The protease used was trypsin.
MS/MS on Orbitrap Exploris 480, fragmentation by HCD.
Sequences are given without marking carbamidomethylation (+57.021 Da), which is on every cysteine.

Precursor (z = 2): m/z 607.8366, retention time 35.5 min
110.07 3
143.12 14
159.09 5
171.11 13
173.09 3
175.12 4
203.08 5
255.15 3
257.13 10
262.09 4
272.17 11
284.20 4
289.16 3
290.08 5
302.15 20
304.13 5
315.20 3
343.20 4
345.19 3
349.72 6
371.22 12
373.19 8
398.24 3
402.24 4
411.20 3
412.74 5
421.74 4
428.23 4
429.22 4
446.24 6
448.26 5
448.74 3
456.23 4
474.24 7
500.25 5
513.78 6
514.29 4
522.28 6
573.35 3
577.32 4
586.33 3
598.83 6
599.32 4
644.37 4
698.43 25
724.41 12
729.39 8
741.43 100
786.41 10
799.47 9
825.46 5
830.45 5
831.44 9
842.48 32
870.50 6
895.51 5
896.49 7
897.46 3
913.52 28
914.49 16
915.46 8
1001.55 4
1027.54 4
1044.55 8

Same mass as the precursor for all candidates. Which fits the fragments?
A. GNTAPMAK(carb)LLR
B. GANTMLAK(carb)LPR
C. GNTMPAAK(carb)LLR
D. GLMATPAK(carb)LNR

D: GLMATPAK(carb)LNR. The counts of b and y ions that match are 1 for A, 2 for B, 1 for C and 15 for D.

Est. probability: 0.90
Matched peaks: 143.12 (a2) | 171.11 (b2) | 173.09 (internal AT) | 175.12 (y1) | 203.08 (internal MA) | 289.16 (y2) | 302.15 (b3) | 304.13 (internal MAT) | 345.19 (a4) | 371.22 (y6^2) | 373.19 (b4) | 402.24 (y3) | 412.74 (y7-H2O^2) | 421.74 (y7^2) | 446.24 (a5) | 448.26 (y8-H2O^2) | 456.23 (b5-H2O) | 474.24 (b5) | 513.78 (y9-H2O^2) | 573.35 (y4) | 598.83 (parent-H2O^2) | 599.32 (parent-NH3^2) | 644.37 (y5) | 724.41 (y6-NH3) | 741.43 (y6) | 825.46 (y7-NH3) | 842.48 (y7) | 895.51 (y8-H2O) | 896.49 (y8-NH3) | 913.52 (y8) | 1044.55 (y9)